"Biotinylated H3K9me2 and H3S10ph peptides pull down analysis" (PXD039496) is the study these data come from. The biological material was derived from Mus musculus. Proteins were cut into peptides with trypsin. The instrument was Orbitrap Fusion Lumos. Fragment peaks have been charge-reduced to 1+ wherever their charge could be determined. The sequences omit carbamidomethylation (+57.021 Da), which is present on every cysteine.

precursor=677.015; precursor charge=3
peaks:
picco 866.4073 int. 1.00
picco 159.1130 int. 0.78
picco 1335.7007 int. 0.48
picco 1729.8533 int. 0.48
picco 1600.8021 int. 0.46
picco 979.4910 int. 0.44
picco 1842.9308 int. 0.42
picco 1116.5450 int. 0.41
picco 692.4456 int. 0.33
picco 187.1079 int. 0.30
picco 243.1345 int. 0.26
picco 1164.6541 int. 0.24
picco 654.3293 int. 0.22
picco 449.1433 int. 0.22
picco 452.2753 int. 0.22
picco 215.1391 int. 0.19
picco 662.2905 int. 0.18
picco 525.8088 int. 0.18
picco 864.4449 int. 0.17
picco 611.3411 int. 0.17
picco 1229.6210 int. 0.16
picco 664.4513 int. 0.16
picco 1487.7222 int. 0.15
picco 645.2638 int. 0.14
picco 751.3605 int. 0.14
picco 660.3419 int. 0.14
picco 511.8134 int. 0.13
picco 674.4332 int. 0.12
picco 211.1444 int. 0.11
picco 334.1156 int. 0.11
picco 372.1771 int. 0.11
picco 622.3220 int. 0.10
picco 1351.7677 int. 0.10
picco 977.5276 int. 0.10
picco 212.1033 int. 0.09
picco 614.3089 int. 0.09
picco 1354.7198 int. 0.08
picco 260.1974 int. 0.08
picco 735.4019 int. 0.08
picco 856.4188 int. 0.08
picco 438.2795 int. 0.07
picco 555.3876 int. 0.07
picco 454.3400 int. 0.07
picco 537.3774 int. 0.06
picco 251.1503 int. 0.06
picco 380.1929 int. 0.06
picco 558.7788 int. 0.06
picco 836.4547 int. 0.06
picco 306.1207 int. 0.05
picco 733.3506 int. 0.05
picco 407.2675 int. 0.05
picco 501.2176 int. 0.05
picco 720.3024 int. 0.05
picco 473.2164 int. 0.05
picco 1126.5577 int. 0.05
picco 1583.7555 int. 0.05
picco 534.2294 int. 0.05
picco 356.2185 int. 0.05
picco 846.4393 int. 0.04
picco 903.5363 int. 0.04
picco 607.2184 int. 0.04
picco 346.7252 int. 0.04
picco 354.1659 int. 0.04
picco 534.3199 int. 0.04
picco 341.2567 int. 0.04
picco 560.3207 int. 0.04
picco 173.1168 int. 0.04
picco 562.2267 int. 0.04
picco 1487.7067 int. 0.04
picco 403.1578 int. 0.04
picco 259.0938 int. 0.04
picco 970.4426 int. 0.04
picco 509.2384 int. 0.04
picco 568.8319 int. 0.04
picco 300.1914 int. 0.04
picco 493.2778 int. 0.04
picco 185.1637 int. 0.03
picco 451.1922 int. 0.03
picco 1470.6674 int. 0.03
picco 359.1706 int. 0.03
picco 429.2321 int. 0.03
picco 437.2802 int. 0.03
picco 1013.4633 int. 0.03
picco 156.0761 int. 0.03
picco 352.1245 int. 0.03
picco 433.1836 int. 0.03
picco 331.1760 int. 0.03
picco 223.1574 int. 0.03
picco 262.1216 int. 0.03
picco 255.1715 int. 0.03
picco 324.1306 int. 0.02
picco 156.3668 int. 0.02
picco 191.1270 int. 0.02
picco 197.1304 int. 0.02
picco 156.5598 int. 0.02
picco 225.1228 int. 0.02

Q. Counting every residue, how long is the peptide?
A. 17 residues long.

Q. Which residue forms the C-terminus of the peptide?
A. Lysine, written K.

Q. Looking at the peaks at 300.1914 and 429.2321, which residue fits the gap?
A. Gap 129.0407: glutamate (E), residue mass 129.0426.

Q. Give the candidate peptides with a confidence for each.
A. SVIELEELHLPDSCFLK
Assignment confidence: 99%
Not ruled out: none in contention

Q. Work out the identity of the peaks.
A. 159.1130 is a2; 187.1079 is b2; 211.1444 is int. LP; 215.1391 is int. IE-CO; 223.1574 is int. LH-CO; 225.1228 is int. IE-H2O; 243.1345 is int. IE; 251.1503 is int. LH; 259.0938 is int. EE; 260.1974 is y2; 300.1914 is b3; 354.1659 is int. ELE-H2O; 356.2185 is int. IEL; 372.1771 is int. ELE; 380.1929 is int. ELH; 407.2675 is y3; 429.2321 is b4; 493.2778 is int. ELHL; 501.2176 is int. ELEE; 509.2384 is int. EELH; 558.7788 is y9 2+; 607.2184 is int. PDSCF; 654.3293 is y5; 720.3024 is int. PDSCFL; 856.4188 is y14-H2O 2+; 866.4073 is y7; 979.4910 is y8; 1116.5450 is y9; 1229.6210 is y10; 1487.7222 is y12; 1600.8021 is y13; 1729.8533 is y14; 1842.9308 is y15

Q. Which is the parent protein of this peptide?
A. Protein CMSS1 (Cmss1, Q9CZT6), residues 105 to 121.